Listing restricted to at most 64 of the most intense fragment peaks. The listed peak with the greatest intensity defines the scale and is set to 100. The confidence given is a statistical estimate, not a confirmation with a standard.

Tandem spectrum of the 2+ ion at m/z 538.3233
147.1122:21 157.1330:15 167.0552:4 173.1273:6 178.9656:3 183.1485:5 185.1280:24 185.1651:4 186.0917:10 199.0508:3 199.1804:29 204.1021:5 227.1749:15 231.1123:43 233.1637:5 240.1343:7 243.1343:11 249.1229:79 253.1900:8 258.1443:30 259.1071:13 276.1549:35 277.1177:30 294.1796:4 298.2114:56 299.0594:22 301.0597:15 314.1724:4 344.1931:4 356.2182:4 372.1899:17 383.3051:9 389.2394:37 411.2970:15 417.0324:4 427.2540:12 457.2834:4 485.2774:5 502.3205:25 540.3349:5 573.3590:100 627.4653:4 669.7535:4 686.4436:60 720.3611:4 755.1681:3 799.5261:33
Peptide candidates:
* EFLIALLEK, probability 99%
Molecular formula: C52H86N10O14; Theoretical neutral mass: 1074.6325 Da; Protein's organism: Homo sapiens; Neutral mass: 1074.632 Da
What each peak is:
147.11	y1
276.15	y2
389.24	y3
502.32	y4
573.36	y5
686.44	y6
799.53	y7
277.12	b2
258.14	y2-H2O
259.11	b2-H2O
372.19	b3-H2O
485.28	b4-H2O
249.12	a2
157.13	int IA-CO
185.13	int IA
199.18	int LI-CO
227.17	int LI
243.13	int LE
298.21	int LIA
356.22	int LLE
411.30	int LIAL
427.25	int ALLE

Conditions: Sample organism: Homo sapiens. The sample: material: cells; extract: streptavidin pull-down of biotinylated proteins. The proteins were cleaved with trypsin. The instrument in this experiment was Q Exactive HF. These are deconvoluted peaks, so an ion of higher charge, the precursor included, can appear at its 1+ m/z.